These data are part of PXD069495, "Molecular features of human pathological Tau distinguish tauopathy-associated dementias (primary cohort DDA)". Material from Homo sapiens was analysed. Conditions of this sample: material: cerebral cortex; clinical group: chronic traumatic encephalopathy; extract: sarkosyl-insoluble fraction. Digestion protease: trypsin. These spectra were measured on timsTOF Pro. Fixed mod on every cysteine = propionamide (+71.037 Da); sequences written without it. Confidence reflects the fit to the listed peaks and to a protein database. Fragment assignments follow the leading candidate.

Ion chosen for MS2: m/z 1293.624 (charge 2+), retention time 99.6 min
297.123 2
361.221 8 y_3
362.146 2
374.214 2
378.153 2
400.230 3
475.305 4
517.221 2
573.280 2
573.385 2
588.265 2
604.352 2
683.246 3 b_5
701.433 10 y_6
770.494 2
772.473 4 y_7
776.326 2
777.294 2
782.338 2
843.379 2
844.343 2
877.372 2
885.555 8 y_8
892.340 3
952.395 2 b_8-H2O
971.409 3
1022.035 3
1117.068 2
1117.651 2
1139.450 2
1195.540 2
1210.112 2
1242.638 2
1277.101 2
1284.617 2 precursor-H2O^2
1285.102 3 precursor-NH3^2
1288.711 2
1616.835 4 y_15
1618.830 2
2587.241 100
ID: CYVDMSTVDADTVTELAQVIVSR
Confidence: fairly high, 90%
PTMs: only the fixed ones; Molecular formula: C109H180N28O40S2; Monoisotopic mass: 2585.2353 Da; Share of listed intensity explained: 21%; Bonds covered: 6 of 22; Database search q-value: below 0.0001; Neutral mass: 2585.233 Da